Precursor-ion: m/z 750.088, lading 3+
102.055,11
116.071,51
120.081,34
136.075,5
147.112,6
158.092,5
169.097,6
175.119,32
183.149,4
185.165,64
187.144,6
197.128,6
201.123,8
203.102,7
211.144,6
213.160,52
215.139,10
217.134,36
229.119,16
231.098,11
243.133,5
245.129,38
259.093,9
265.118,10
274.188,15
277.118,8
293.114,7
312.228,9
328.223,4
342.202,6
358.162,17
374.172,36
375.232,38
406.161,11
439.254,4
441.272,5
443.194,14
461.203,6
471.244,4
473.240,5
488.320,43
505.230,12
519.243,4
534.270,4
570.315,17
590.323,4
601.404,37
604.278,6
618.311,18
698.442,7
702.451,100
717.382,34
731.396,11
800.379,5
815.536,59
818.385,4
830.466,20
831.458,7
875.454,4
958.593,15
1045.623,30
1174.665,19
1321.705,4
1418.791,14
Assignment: VIVEEFIPFESE(me)ITLLTVR 90%
Mods: methylation on E12; Formula: C106H170N22O31; Intensity explained: 84%; Backbone bonds with an ion: 16 of 18; Source protein: Formate-dependent phosphoribosylglycinamide formyltransferase (purT, P39771)
Ion assignments:
- imm E, 102.055
- imm F, 120.081
- y1-NH3, 158.092
- y1, 175.119
- int. IP-CO, 183.149
- a2, 185.165
- int. IT-CO, 187.144
- int. IT-H2O, 197.128
- int. TV, 201.123
- int. SE(me)-CO, 203.102
- int. IP, 211.144
- b2, 213.160
- int. IT, 215.139
- int. PF-CO, 217.134
- int. VE, 229.119
- int. SE(me), 231.098
- int. PF, 245.129
- int. EE, 259.093
- y2, 274.188
- int. EF, 277.118
- b3, 312.228
- int. ITL, 328.223
- int. IVE, 342.202
- int. VEE, 358.162
- int. PFE, 374.172
- y3, 375.232
- int. EEF, 406.161
- b4, 441.272
- int. PFES, 461.203
- int. IVEE, 471.244
- y4, 488.320
- int. VEEF, 505.230
- int. EEFI, 519.243
- b5, 570.315
- y5, 601.404
- y6, 702.451
- b6, 717.382
- y7, 815.536
- b7, 830.466
- y14-NH3++, 831.458
- y8, 958.593
- y9, 1045.623
- y10, 1174.665
- y12, 1418.791

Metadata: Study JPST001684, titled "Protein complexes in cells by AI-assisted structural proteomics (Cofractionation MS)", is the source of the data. Organism(s): Bacillus subtilis subsp. subtilis str. 168. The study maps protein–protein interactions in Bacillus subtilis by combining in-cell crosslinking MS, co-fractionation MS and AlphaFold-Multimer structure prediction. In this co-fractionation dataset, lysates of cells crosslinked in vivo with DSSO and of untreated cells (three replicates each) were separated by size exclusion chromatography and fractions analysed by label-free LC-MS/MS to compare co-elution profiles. B. subtilis 168 cells crosslinked in cell with DSSO or untreated, lysed, native size-exclusion co-fractionation, trypsin digestion, C18 cleanup; label-free LC-MS/MS on Q Exactive HF with Ultimate 3000, 90 min gradient; MaxQuant peak lists. The sample: strain: 168. Digestion enzyme: trypsin.